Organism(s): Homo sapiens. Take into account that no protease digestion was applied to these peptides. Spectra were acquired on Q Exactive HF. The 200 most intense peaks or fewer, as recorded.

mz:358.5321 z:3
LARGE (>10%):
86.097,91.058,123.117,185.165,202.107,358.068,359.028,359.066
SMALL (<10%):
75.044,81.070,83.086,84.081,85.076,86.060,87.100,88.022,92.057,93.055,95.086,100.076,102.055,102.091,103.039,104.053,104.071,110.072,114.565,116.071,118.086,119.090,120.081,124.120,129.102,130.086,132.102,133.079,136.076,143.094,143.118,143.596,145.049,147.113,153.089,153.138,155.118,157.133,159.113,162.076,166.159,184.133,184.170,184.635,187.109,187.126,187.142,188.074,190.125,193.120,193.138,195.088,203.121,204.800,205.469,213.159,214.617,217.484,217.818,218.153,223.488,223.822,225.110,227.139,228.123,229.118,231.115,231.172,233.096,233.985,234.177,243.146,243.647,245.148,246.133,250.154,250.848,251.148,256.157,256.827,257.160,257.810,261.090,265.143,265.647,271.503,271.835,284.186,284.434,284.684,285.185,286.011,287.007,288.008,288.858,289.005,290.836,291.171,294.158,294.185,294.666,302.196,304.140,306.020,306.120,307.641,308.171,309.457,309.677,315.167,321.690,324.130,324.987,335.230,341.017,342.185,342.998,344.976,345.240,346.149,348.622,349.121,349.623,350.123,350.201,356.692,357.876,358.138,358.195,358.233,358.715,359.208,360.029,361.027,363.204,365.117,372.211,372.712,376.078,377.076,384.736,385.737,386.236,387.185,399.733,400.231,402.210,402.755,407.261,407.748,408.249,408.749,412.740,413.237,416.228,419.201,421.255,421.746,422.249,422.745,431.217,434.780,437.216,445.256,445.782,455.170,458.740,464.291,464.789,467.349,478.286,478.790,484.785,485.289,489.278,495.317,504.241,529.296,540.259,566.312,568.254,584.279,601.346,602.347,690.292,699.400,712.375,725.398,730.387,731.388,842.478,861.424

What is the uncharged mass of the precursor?
1072.574 Da; that is (m/z − 1.00728) times 3.

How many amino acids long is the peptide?
It has 9 residues.

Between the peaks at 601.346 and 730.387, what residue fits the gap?
It works out to 129.041, which fits glutamate (E) (residue mass 129.043).

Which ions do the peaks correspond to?
86.097 imm L/I | 185.165 a2+ | 129.102 y1-H2O+ | 104.053 imm M | 84.081 imm K-NH3 | 730.387 y6+ | 147.113 y1+ | 601.346 y5+ | 120.081 imm F | 130.086 y1-NH3+ | 87.100 imm L/I 13C | 324.130 int. EGH | 861.424 y7+ | 407.261 y3+ | 308.171 int. GHL | 731.388 y6+ 13C | 437.216 int. EGHL | 213.159 b2+ | 110.072 imm H | 431.217 y7++ | 455.170 int. MEGH | 712.375 y6-H2O+ | 356.692 y6-H2O++ | 102.055 imm E | 294.185 y2+ | 602.347 y5+ 13C | 306.120 int. EGH-H2O

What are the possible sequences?
LVMEGHLFK
Posterior probability: 95%

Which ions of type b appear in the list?
b2.

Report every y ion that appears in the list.
y1, y2, y3, y5, y6 and y7.

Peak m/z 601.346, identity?
Identity of m/z 601.346: y5+ - the last 5 residues (GHLFK), charge 1+.